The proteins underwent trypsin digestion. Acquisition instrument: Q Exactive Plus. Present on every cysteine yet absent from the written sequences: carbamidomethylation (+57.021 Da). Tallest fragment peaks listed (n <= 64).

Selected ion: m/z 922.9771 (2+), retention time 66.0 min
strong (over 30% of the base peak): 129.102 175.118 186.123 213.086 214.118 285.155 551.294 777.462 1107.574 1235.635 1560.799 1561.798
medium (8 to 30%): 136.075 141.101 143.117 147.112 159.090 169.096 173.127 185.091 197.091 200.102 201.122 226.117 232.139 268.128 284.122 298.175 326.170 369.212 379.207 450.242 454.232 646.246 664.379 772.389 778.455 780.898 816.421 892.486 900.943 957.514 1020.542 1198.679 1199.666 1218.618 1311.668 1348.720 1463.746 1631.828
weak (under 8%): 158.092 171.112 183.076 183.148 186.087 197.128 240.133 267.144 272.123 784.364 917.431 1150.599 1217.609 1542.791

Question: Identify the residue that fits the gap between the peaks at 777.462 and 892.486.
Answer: Gap: 115.024 | Match: aspartate (D) | Residue mass: 115.027

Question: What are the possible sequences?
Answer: {"NVAPDIQSQDLLTAFGR": 0.99}

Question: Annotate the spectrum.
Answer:
- AP-CO internal, 141.101
- VA-CO internal, 143.117
- y1-NH3, 158.092
- AP internal, 169.096
- VA internal, 171.112
- y1, 175.118
- PD-CO internal, 185.091
- a2, 186.123
- b2-NH3, 197.091
- PD internal, 213.086
- b2, 214.118
- y2, 232.139
- b3-H2O, 267.144
- b3-NH3, 268.128
- APD internal, 284.122
- b3, 285.155
- PDI internal, 326.170
- y3, 379.207
- y4, 450.242
- y5, 551.294
- y6, 664.379
- y14-NH3^2, 772.389
- y7, 777.462
- y14^2, 780.898
- y15^2, 816.421
- y8, 892.486
- y9, 1020.542
- y10, 1107.574
- y11-H2O, 1217.609
- y11-NH3, 1218.618
- y11, 1235.635
- y12, 1348.720
- y13, 1463.746
- y14-H2O, 1542.791
- y14, 1560.799
- y14 M+1, 1561.798
- y15, 1631.828

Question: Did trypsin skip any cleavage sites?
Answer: Missed cleavages: none.

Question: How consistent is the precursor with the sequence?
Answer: Using the theoretical m/z of 922.9787, one obtains an error of -1.7 ppm.